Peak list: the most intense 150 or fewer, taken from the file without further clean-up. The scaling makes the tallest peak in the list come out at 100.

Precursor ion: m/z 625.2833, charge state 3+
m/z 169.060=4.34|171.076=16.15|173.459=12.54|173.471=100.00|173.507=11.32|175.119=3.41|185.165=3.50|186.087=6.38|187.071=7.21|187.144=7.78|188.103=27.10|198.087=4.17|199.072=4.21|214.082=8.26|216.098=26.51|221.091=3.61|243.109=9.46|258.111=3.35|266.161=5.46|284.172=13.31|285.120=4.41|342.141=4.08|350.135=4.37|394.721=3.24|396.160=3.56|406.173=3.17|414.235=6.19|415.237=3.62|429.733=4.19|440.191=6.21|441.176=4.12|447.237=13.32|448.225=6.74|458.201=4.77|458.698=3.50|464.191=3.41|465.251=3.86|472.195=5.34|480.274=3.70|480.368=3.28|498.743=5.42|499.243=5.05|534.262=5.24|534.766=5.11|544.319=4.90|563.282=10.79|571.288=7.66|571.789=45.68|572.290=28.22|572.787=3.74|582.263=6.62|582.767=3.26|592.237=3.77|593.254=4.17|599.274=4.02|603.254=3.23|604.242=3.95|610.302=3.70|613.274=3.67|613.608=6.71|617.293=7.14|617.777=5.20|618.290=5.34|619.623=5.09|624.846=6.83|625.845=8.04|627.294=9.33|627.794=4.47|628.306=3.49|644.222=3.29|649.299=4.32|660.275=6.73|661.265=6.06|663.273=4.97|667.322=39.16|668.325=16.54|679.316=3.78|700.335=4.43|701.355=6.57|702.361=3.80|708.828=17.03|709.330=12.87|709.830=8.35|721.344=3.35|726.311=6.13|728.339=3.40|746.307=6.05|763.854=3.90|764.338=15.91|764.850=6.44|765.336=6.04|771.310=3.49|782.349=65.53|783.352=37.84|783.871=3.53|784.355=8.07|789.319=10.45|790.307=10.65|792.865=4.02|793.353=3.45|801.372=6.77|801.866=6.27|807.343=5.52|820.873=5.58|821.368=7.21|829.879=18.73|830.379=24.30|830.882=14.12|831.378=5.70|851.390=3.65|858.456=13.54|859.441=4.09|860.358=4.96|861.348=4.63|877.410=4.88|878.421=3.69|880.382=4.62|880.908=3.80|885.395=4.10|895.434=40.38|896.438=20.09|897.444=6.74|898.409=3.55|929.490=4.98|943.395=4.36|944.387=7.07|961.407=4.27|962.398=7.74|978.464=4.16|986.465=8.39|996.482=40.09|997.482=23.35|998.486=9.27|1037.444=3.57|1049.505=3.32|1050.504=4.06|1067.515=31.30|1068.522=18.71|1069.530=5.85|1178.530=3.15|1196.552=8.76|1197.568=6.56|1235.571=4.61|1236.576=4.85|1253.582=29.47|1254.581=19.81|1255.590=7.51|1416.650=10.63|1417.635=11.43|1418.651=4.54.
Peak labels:
mz,ion
284.172,y2 +HK
447.237,y3 +Y
610.302,y4 +Y
667.322,y5 +G
782.349,y6 +D
895.434,y7 +I
448.225,y7²⁺
996.482,y8 +T
498.743,y8²⁺
1067.515,y9 +A
534.262,y9²⁺
1196.552,y10 +E
1253.582,y11 +G
627.294,y11²⁺
1416.650,y12 +Y
708.828,y12²⁺
801.372,y14²⁺ +GQ
829.879,y15²⁺ +G
216.098,b2 +NT
458.201,b5 +GGQ
266.161,y2-H2O
764.338,y6-H2O
978.464,y8-H2O
1049.505,y9-H2O
1050.504,y9-NH3
1235.571,y11-H2O
763.854,y13-H2O²⁺
792.865,y14-NH3²⁺
820.873,y15-H2O²⁺
821.368,y15-NH3²⁺
198.087,b2-H2O
199.072,b2-NH3
440.191,b5-H2O
441.176,b5-NH3
603.254,b6-H2O
604.242,b6-NH3
660.275,b7-H2O
661.265,b7-NH3
789.319,b8-H2O
790.307,b8-NH3
860.358,b9-H2O
861.348,b9-NH3
961.407,b10-H2O
962.398,b10-NH3
188.103,a2
169.060,int. GE-H2O
186.087,int. GQ
187.071,int. GE
221.091,int. YG
243.109,int. GGQ
258.111,int. GEA
350.135,int. YGE
406.173,int. GGQY
464.191,int. YYH
499.243,y8²⁺ isotope
534.766,y9²⁺ isotope
627.794,y11²⁺ isotope
668.325,y5 isotope
709.330,y12²⁺ isotope
709.830,y12²⁺ 2nd isotope
765.336,y6-H2O isotope
783.352,y6 isotope
784.355,y6 2nd isotope
830.379,y15²⁺ isotope
830.882,y15²⁺ 2nd isotope
831.378,y15²⁺ 3rd isotope
896.438,y7 isotope
897.444,y7 2nd isotope
997.482,y8 isotope
998.486,y8 2nd isotope
1068.522,y9 isotope
1069.530,y9 2nd isotope
1236.576,y11-H2O isotope
1254.581,y11 isotope
1255.590,y11 2nd isotope
Rank 1: NTGGQYGEATIDGYYHK
Reliability: near certain
Modifications: none; Theoretical neutral mass: 1872.8279 Da; Mass error: +0.1 ppm; Explained intensity: 61%; Bonds covered: 13 of 16

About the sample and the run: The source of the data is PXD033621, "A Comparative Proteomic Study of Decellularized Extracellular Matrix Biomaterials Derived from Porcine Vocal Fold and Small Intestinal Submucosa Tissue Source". The analysed material came from Sus scrofa. The sample: material: vocal fold; treatment: native (not decellularized). Cleaved with trypsin. The instrument in this experiment was Orbitrap Fusion.